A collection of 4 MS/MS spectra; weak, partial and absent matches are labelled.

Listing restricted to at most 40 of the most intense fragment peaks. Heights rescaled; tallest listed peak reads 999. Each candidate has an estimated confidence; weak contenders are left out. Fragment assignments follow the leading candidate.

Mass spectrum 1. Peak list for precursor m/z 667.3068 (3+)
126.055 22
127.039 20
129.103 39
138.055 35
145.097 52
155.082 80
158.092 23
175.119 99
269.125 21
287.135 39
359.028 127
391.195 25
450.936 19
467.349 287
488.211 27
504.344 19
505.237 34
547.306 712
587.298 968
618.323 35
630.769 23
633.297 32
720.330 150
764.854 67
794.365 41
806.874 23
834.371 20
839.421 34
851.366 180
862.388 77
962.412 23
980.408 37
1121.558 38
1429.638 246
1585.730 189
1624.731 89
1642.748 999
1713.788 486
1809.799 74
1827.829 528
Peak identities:
- y1, 175.119
- y3, 391.195
- y4, 505.237
- y5, 633.297
- y6, 720.330
- y7, 851.366
- y13, 1429.638
- y14²⁺, 764.854
- y15, 1585.730
- y16, 1642.748
- y17, 1713.788
- y18, 1827.829
- b3, 287.135
- y1-NH3, 158.092
- y4-NH3, 488.211
- y16-H2O, 1624.731
- b2-H2O, 155.082
- b3-H2O, 269.125
- a2, 145.097
Candidate: ATNAGGVAVSGLEMSQNSER + a sodium ion in place of a proton (+21.982 Da) (site open)
Probability: 90%

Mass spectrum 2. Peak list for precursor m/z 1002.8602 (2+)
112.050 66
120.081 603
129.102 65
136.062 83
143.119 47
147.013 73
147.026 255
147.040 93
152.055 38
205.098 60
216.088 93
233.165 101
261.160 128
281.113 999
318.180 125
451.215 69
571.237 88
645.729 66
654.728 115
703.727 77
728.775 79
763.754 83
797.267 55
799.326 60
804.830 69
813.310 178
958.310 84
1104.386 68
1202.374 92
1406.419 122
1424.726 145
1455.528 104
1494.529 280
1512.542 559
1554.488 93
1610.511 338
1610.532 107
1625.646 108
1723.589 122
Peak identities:
- y2, 281.113
- y4, 451.215
- b8, 958.310
- b10, 1202.374
- b12, 1406.419
- b12²⁺, 703.727
- b14, 1610.511
- b15, 1723.589
- b5-H3PO4, 571.237
- b10-H3PO4, 1104.386
- b12-H3PO4²⁺, 654.728
- b13-H3PO4, 1455.528
- b14-H3PO4, 1512.542
- b15-H3PO4, 1625.646
- b15-H3PO4²⁺, 813.310
- internal GF, 205.098
- internal LF-CO, 233.165
- internal LF, 261.160
- internal FGL, 318.180
- imm F, 120.081
Candidate: KEDS(+79.97)ESSDEDM(+15.99)GFGLFD isolated at M+1
Probability: 35%
Other candidates: KEDSES(+79.97)SDEDM(+15.99)GFGLFD isolated at M+1 (prob. 30%); KEDSESS(+79.97)DEDM(+15.99)GFGLFD isolated at M+1 (prob. 20%)
Too few site-determining ions to place the modification firmly.

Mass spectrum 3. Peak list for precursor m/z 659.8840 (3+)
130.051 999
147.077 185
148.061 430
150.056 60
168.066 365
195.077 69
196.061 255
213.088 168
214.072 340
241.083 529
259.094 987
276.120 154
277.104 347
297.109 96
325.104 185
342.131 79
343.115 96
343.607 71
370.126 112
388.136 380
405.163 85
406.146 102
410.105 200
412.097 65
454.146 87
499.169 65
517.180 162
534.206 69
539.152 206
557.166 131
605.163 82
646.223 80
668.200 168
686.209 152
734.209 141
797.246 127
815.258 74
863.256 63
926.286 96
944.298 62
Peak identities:
- b2, 259.094
- b3, 388.136
- b4, 517.180
- b5, 646.223
- b2-H2O, 241.083
- b3-H2O, 370.126
- b4-H2O, 499.169
Candidate: EEEEEEEDDEET(+79.97)EEK
Probability: 30%

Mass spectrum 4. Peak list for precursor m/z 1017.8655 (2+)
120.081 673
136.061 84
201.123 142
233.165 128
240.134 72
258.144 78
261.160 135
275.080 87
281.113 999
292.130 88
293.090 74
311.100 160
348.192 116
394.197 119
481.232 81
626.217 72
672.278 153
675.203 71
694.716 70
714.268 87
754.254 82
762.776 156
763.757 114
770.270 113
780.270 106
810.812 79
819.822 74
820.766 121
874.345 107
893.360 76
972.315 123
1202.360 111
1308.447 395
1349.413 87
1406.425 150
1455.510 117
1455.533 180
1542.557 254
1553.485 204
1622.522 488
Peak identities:
- y2, 281.113
- y3, 394.197
- y4, 481.232
- b2, 258.144
- b6, 770.270
- b8, 972.315
- b10, 1202.360
- b11, 1349.413
- b11²⁺, 675.203
- b12, 1406.425
- b13, 1553.485
- b14²⁺, 820.766
- b2-H2O, 240.134
- b6-H3PO4, 672.278
- b8-H3PO4, 874.345
- b11-H3PO4²⁺, 626.217
- b12-H3PO4, 1308.447
- b12-H2O²⁺, 694.716
- b13-H3PO4, 1455.510
- b14-H3PO4, 1542.557
- b14-H2O, 1622.522
- internal SL, 201.123
- internal LF-CO, 233.165
- internal LF, 261.160
- internal GFS, 292.130
- internal FSL, 348.192
- imm F, 120.081
Candidate: KES(+79.97)ESESDDDM(+15.99)GFSLFD isolated at M+1
Probability: 55%
Other candidates: KESES(+79.97)ESDDDM(+15.99)GFSLFD isolated at M+1 (prob. 40%)
Too few site-determining ions to place the modification firmly.

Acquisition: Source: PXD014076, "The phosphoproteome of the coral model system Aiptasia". The specimen is from Exaiptasia diaphana. Proteolysis was carried out with trypsin. Note that fragments of known charge are reported as if singly charged.